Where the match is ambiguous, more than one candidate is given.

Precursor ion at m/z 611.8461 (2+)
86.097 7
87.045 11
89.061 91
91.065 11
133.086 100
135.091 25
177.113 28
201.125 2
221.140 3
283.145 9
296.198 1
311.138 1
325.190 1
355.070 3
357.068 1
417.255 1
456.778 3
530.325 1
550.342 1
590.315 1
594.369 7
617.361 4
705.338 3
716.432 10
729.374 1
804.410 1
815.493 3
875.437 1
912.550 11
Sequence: YFPVVSLLER
Confidence in the match: 90%
Modifications: none; Molecular formula: C59H91N13O15; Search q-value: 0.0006; Protein: ethanolamine-phosphate cytidylyltransferase (PF3D7_1347700, Q8IDM2); Organism: Plasmodium falciparum; Observed mass: 1221.678 Da
Labelled peaks: [(530.33, "y4"), (617.36, "y5"), (716.43, "y6"), (815.49, "y7"), (912.55, "y8"), (456.78, "y8(2+)"), (311.14, "b2"), (283.15, "a2"), (86.10, "immonium L/I")]

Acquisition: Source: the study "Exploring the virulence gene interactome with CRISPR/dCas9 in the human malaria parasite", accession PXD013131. This sample is of Plasmodium falciparum 3D7 origin. The sample: strain: 3D7. Enzymatic digestion was performed using trypsin. How were the spectra acquired? On Q Exactive HF-X, using HCD.